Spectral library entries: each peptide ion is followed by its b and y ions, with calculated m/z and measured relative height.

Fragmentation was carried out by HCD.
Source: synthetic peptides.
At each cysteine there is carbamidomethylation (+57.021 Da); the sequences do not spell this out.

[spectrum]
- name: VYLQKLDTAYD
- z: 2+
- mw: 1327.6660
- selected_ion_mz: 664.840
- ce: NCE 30
Product m/z,abundance,label
134.045,2800,y1
263.139,8101,b2
297.108,10000,y2
368.145,400,y3
376.223,1500,b3
504.282,1000,b4
533.774,600,y9^2
632.377,400,b5
745.461,700,b6
825.399,1899,y7
860.488,1000,b7
953.457,1700,y8
961.535,700,b8
1032.572,4399,b9
1066.542,4299,y9
1229.605,800,y10

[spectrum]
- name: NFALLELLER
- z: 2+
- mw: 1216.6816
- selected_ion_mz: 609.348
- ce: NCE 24
Product m/z,abundance,label
175.119,500,y1
262.119,6299,b2
304.162,1100,y2
333.156,6899,b3
417.246,1000,y3
443.274,200,y7^2
446.240,2500,b4
478.792,200,y8^2
530.330,1400,y4
552.327,500,y9^2
559.324,700,b5
659.372,4299,y5
688.366,300,b6
772.456,7402,y6
801.451,300,b7
885.540,6699,y7
914.535,100,b8
956.578,10000,y8
1103.646,100,y9

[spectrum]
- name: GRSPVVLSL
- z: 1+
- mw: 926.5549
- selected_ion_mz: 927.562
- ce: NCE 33
Product m/z,abundance,label
214.130,6191,b2
219.134,1904,y2
301.162,10000,b3
497.283,2856,b5
596.352,3809,b6
627.408,1904,y6
709.436,3809,b7
714.440,1428,y7
796.468,5239,b8

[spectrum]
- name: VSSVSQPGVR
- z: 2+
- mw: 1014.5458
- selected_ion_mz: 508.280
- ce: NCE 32
Product m/z,abundance,label
175.119,900,y1
187.108,3601,b2
274.140,700,b3
322.180,200,y6^2
331.209,300,y3
371.714,200,y7^2
373.208,100,b4
415.230,100,y8^2
428.262,6699,y4
460.240,100,b5
556.320,1600,y5
643.352,10000,y6
742.421,2400,y7
829.453,7202,y8
916.485,4500,y9

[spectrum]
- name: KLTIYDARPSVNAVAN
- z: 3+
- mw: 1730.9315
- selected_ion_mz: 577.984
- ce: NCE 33
Product m/z,abundance,label
133.061,10000,y1
204.098,4299,y2
242.186,800,b2
303.166,100,y3
343.234,400,b3
456.318,400,b4
481.277,200,b8^2
573.319,300,b10^2
619.381,100,b5
622.854,800,b11^2
679.875,3701,b12^2
715.394,5098,b13^2
734.408,400,b6
764.928,1200,b14^2
800.446,300,b15^2
961.547,200,b8

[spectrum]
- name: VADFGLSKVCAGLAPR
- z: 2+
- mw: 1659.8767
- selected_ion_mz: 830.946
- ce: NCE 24
Product m/z,abundance,label
171.113,700,b2
175.119,500,y1
272.172,2400,y2
286.140,1801,b3
343.209,2000,y3
433.208,700,b4
456.293,300,y4
490.230,1200,b5
513.314,1300,y5
529.792,600,y10^2
584.352,900,y6
586.334,400,y11^2
603.314,2200,b6
614.845,2000,y12^2
688.379,10000,y13^2
690.346,1100,b7
744.382,4099,y7
745.893,3899,y14^2
781.411,1600,y15^2
818.441,1200,b8
843.451,4700,y8
917.509,1500,b9
971.545,2400,y9
1058.578,5698,y10
1077.540,400,b10
1148.577,500,b11
1171.662,800,y11
1205.598,300,b12
1228.683,1899,y12
1318.682,800,b13
1389.719,1100,b14
1490.778,300,y14

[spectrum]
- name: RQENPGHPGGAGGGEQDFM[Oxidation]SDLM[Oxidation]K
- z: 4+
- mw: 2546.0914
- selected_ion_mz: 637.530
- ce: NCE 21
Product m/z,abundance,label
147.113,1100,y1
294.148,900,y2
378.667,800,y6^2
405.859,300,b13^3
407.232,600,y3
410.196,800,b7^2
424.866,400,b14^3
452.201,2900,y7^2
467.880,2100,b15^3
509.715,1100,y8^2
510.566,900,b16^3
515.744,200,b10^2
522.259,800,y4
528.253,300,b4
548.909,3201,b17^3
551.263,900,b11^2
573.744,2000,y9^2
579.774,1600,b12^2
597.931,800,b18^3
608.284,3000,b13^2
609.291,5298,y5
636.795,5601,b14^2
641.605,400,y19^3
646.943,1500,b19^3
675.954,100,b20^3
701.316,10000,b15^2
714.296,600,b21^3
751.991,200,b22^3
756.327,4900,y6
765.346,3101,b16^2
801.003,300,b23^3
819.386,900,b7
822.859,8901,b17^2
864.864,200,y17^2
896.393,1600,b18^2
903.395,2100,y7
1018.422,2800,y8
1070.941,400,b21^2
1127.483,200,b22^2
1146.481,200,y9

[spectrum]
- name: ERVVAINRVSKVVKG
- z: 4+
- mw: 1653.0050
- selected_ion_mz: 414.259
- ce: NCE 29
Product m/z,abundance,label
193.113,400,b3^2
201.639,1000,y4^2
204.134,5698,y2
242.648,600,b4^2
265.687,300,y5^2
278.166,300,b5^2
286.151,3601,b2
303.203,3601,y3
367.236,800,y10^3
385.219,10000,b3
390.915,1500,y11^3
402.271,2100,y4
418.254,100,b11^3
423.938,200,y12^3
436.787,400,y8^2
451.277,1000,b12^3
469.780,1400,b8^2
484.288,7202,b4
493.809,9302,y9^2
508.995,200,y14^3
519.314,700,b9^2
526.998,300,b14^3
530.366,400,y5
550.351,7900,y10^2
555.325,10000,b5
562.830,1899,b10^2
585.870,8901,y11^2
617.398,300,y6
626.878,4099,b11^2
635.404,500,y12^2
668.409,400,b6
676.412,200,b12^2
725.946,300,b13^2